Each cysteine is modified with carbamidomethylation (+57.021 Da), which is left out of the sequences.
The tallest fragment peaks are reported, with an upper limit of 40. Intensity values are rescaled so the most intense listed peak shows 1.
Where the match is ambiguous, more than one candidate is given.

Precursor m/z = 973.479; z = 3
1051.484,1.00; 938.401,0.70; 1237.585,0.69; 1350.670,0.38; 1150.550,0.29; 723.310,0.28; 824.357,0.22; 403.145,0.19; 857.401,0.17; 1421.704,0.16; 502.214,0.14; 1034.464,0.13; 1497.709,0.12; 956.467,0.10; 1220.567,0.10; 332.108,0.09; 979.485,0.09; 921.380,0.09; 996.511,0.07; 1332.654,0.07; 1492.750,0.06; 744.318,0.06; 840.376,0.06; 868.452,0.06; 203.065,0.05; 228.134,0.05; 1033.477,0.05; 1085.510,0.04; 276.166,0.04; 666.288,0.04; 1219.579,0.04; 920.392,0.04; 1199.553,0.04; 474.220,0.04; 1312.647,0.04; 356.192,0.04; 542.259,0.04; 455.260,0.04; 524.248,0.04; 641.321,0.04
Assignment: SDEAVQNLVEGGLNAALSVINTGTCETR
Chance of being right: 0.99
Other candidates: none
Mods: only the fixed ones; Monoisotopic mass: 2917.4087 Da; Explained intensity: 95%; Cleavages seen: 21 of 27; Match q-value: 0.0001; Precursor neutral mass: 2917.415 Da; Cleavage: one end was not made by the enzyme; Residues the ladder does not order: S1-D2, Q6-N7, T24-E26, T27-R28
Peak labels: b(2) at 203.065, internal VQ at 228.134, y(2) at 276.166, b(3) at 332.108, internal QNL at 356.192, b(4) at 403.145, internal VQNL at 455.260, a(5) at 474.220, b(5) at 502.214, y(5) at 666.288, y(6) at 723.310, b(7) at 744.318, y(7) at 824.357, b(8)-NH3 at 840.376, b(8) at 857.401, y(8)-H2O at 920.392, y(8)-NH3 at 921.380, y(8) at 938.401, b(9) at 956.467, y(9)-H2O at 1033.477, y(9)-NH3 at 1034.464, y(9) at 1051.484, b(10) at 1085.510, y(10) at 1150.550, b(12) at 1199.553, y(11)-H2O at 1219.579, y(11)-NH3 at 1220.567, y(11) at 1237.585, b(13) at 1312.647, y(12)-H2O at 1332.654, y(12) at 1350.670, y(13) at 1421.704, y(14) at 1492.750, b(15) at 1497.709

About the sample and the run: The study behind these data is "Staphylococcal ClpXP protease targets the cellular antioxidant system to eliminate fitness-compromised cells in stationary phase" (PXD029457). Sample organism: Staphylococcus aureus. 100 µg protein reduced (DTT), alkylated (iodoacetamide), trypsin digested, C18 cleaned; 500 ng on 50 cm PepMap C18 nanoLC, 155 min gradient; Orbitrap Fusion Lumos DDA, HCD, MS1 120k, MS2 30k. Peptides were generated by digestion with trypsin. The instrument was Orbitrap Fusion Lumos.